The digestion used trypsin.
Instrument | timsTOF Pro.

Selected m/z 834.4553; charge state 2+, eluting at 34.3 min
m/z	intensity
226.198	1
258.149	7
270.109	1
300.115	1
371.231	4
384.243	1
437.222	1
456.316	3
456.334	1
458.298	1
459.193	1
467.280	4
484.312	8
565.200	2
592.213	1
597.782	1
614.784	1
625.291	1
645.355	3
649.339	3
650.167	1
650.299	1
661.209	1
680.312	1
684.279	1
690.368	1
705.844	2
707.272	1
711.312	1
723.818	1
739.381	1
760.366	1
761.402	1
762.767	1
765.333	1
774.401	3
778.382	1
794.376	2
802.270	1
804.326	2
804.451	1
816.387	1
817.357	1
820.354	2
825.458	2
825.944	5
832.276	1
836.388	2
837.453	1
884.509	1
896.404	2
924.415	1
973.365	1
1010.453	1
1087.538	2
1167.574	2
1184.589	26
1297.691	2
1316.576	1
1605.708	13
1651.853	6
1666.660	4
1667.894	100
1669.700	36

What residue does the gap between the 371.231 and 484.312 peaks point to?
Spacing 113.081 -> leucine or isoleucine (L/I), residue mass 113.084.

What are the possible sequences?
KELLPANQENLEAAK
Est. probability: 99%
Other candidates: -

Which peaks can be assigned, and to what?
mz,ion
258.149,b2+
371.231,b3+
456.316,a4+
467.280,b4-NH3+
484.312,b4+
645.355,y6+
649.339,y12++
690.368,b12++
761.402,b14++
774.401,y7+
825.458,parent-H2O++
825.944,parent-NH3++
1087.538,y10+
1167.574,y11-NH3+
1184.589,y11+
1297.691,y12+
1667.894,parent+

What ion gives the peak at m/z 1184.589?
m/z 1184.589 represents y11+, namely the last 11 residues (PANQENLEAAK), charge 1+.

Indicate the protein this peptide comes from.
Inter-alpha-trypsin inhibitor heavy chain H3 isoform X1 (LOC106583443, A0A1S3P657, Salmo salar), residues 321 to 335; the same sequence is also encoded elsewhere (other genes: 1).